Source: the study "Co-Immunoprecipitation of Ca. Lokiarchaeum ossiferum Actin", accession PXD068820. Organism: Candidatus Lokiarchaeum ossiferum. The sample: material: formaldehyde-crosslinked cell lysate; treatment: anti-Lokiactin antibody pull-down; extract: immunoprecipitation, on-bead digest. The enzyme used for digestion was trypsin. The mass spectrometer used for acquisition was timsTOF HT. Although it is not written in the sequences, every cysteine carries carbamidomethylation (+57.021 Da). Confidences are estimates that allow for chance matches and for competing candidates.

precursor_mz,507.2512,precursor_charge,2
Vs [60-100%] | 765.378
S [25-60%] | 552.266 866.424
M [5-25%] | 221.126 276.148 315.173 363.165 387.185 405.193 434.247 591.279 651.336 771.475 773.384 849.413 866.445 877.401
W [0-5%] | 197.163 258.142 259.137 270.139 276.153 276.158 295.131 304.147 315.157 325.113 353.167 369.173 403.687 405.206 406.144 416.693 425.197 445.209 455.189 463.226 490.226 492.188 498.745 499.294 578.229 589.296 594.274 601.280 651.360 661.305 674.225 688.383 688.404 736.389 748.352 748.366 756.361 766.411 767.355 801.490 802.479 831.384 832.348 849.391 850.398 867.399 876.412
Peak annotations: a2 221.126, y2-H2O 258.142, y2 276.153, b3 363.165, y3-H2O 387.185, y3 405.193, y7-NH3^2 425.197, b4-NH3 445.209, int NVFE 490.226, parent-NH3^2 498.745, y4 552.266, y5 651.336, y6-NH3 748.352, y6 765.378, b7-H2O 849.391, y7 866.424, b7 867.399
Sequence: FTNVFEEK
Confidence in the match: 0.99
PTMs: none; Monoisotopic mass: 1012.4866 Da; Source protein: Response regulator (NEF87_001210, A0ABY6HN35); Residues: 24-31; Organism: Candidatus Lokiarchaeum; Stretches of unproven order: none